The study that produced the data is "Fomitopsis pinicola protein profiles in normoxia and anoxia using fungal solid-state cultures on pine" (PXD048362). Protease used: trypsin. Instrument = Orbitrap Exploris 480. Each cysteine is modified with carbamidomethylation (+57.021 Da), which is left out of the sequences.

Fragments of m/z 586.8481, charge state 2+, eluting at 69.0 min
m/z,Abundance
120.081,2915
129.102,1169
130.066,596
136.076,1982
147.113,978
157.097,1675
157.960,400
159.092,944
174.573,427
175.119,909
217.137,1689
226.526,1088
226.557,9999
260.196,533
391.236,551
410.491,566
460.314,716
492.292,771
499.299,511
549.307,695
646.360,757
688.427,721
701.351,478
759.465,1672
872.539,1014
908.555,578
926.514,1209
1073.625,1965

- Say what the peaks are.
  147.113 (y1 +K), 260.196 (y2 +I), 460.314 (y4 +SL), 688.427 (y6 +DI), 759.465 (y7 +A), 872.539 (y8 +L), 1073.625 (y11 +GGS), 157.097 (b2 +VG), 129.102 (a2)

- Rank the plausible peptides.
  1. VGGSLADISLIK (prob. 99%)

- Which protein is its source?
  T-complex protein 1 subunit epsilon (FOMPIDRAFT_1120404, S8FIX6, Fomitopsis schrenkii), residues 216 to 227.